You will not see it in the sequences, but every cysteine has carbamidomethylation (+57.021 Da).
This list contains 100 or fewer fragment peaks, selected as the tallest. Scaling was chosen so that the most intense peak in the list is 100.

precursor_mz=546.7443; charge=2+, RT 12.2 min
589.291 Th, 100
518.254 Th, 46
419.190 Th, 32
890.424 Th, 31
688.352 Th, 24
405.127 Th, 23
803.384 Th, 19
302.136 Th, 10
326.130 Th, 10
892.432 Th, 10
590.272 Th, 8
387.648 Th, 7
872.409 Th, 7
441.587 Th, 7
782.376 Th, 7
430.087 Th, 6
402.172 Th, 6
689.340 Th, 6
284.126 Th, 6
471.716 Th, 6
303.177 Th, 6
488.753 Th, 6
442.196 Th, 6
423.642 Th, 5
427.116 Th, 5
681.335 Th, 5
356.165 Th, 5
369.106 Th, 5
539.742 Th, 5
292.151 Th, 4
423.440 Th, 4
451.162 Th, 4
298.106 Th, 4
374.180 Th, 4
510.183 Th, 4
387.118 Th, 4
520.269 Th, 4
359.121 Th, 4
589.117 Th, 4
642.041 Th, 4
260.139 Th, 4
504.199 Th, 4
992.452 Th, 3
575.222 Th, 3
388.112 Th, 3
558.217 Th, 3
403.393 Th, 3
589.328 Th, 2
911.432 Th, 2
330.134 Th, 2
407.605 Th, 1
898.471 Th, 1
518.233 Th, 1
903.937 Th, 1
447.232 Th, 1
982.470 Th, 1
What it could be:
1. DSSDVAVEDR - 0.99
Mods: none; Theoretical neutral mass: 1091.4731 Da; Precursor error: +0.9 ppm; Bonds covered: 6 of 9; Taxon: Caulobacter vibrioides; Measured neutral mass: 1091.474 Da; Order not fixed by the main ion series: D1-S2, E8-R10
Annotated peaks: 419.190 = y3 | 518.254 = y4 | 589.291 = y5 | 688.352 = y6 | 803.384 = y7 | 890.424 = y8 | 405.127 = b4 | 504.199 = b5 | 575.222 = b6 | 872.409 = y8-H2O | 387.118 = b4-H2O | 302.136 = int(SDV)

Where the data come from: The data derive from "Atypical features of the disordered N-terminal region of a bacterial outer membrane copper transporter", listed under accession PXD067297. This sample is of Caulobacter vibrioides NA1000 origin. Conditions of this sample: strain: NA1000; medium: PYE. Protease used: trypsin. MS instrument: timsTOF Pro.